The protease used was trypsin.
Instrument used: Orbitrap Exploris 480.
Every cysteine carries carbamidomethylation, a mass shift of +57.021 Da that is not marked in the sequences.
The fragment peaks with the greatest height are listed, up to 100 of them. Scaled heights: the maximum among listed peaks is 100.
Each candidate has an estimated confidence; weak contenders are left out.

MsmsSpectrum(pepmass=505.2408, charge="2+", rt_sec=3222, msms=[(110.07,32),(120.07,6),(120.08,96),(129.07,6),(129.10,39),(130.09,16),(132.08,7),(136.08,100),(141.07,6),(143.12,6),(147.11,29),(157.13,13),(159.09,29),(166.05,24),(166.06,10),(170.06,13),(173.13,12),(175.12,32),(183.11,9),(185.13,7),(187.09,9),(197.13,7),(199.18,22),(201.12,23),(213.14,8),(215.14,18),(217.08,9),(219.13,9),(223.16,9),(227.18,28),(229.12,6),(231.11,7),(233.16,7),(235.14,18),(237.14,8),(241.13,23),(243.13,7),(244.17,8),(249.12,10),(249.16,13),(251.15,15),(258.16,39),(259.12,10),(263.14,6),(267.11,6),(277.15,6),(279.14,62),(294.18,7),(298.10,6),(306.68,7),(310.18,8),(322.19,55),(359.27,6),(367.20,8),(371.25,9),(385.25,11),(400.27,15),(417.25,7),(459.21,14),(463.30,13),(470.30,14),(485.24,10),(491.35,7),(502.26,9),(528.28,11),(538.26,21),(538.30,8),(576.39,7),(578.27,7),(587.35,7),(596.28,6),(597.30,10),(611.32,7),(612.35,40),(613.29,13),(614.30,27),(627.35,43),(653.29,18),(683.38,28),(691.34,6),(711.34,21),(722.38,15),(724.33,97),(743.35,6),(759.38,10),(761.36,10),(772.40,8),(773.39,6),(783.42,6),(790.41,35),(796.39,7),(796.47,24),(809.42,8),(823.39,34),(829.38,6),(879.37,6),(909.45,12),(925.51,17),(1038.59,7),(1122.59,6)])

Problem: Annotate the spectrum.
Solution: immonium F (120.08), immonium W (159.09), y1+ (175.12), a2+ (258.16), y2+ (322.19), y4+ (538.26), y5+ (653.29), y6+ (724.33), y7+ (823.39)

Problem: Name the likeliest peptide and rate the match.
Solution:
1. WVADTDFR (0.99)

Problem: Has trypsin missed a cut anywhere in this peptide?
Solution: The peptide contains none.

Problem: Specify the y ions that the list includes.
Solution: y1, y2, y4, y5, y6 and y7.

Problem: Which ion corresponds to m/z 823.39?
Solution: m/z 823.39 = y7+; the last 7 residues (VADTDFR), charge 1+.